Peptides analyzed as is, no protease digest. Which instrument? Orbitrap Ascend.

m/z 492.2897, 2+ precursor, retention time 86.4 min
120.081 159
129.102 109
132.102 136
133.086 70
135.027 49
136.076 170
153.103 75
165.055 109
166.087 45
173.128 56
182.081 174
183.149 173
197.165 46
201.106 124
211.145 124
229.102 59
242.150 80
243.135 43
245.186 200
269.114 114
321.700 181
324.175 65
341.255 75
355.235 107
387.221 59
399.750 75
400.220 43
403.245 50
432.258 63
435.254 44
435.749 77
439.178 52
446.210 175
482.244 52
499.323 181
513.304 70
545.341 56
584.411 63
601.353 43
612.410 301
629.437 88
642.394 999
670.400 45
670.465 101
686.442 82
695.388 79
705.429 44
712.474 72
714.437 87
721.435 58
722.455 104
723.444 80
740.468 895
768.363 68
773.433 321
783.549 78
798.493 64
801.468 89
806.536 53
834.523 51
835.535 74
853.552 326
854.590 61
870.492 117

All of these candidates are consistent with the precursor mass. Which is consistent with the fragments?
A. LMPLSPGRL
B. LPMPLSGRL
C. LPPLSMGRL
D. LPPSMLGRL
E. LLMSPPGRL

B; LPMPLSGRL. Matched b and y ions per candidate: 5 for A, 10 for B, 6 for C, 6 for D and 3 for E.

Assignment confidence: almost certain, 99%
Peaks accounted for: 132.102 is y_1, 432.258 is y_4, 545.341 is y_5, 642.394 is y_6, 321.700 is y_6^2, 773.433 is y_7, 387.221 is y_7^2, 870.492 is y_8, 435.749 is y_8^2, 211.145 is b_2, 324.175 is b_3-H2O, 183.149 is a_2